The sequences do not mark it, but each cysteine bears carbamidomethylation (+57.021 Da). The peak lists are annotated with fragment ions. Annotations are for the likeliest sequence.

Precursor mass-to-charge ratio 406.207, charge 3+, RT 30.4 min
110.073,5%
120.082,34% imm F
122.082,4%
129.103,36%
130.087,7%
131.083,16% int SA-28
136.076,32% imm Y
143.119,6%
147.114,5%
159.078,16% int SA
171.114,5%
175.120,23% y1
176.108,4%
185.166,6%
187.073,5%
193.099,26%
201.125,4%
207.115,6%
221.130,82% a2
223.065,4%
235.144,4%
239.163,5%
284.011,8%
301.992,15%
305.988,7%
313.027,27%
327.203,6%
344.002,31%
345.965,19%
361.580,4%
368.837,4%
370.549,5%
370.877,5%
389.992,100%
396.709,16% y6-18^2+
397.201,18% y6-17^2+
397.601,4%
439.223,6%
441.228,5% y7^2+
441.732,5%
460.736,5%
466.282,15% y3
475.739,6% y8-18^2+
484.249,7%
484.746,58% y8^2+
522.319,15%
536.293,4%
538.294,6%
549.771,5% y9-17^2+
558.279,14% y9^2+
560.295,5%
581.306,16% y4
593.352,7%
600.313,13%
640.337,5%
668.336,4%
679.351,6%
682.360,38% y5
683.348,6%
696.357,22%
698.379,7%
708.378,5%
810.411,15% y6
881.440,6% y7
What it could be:
* TFSAQTDKYR - near certain
Monoisotopic mass: 1215.5884 Da | Backbone bonds with an ion: 8 of 9 | Protein: Zinc finger and BTB domain-containing protein 1 (ZBTB1, Q9Y2K1) | Residues: 276-285 | Protein's organism: Homo sapiens | Order not fixed by the main ion series: K8-Y9

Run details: Sample source (organism): Homo sapiens. Peptides were generated by digestion with trypsin. Precursors were fragmented using HCD.